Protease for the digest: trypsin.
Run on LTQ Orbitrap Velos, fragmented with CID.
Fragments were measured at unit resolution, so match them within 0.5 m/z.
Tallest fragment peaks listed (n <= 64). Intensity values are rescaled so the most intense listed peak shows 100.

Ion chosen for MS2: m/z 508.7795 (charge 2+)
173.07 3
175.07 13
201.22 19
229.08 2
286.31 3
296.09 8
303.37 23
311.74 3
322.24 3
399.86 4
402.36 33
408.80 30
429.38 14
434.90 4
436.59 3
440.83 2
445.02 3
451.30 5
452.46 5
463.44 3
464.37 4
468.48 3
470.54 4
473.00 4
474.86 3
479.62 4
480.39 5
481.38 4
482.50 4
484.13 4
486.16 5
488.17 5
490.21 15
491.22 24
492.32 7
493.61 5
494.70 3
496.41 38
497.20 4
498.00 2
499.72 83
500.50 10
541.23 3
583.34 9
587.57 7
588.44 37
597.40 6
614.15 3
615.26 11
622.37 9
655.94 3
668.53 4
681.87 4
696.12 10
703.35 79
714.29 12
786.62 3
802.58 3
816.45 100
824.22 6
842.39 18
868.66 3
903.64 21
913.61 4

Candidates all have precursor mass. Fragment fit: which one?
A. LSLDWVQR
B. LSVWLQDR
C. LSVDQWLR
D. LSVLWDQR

Candidate A.

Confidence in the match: 0.99
Marked peaks: 816.45 y_6+, 499.72 prec-H2O++, 703.35 y_5+, 588.44 y_4+, 402.36 y_3+, 408.80 y_6++, 303.37 y_2+, 903.64 y_7+, 201.22 b_2+, 842.39 b_7+, 429.38 b_4+, 175.07 y_1+, 714.29 b_6+, 615.26 b_5+, 597.40 b_5-H2O+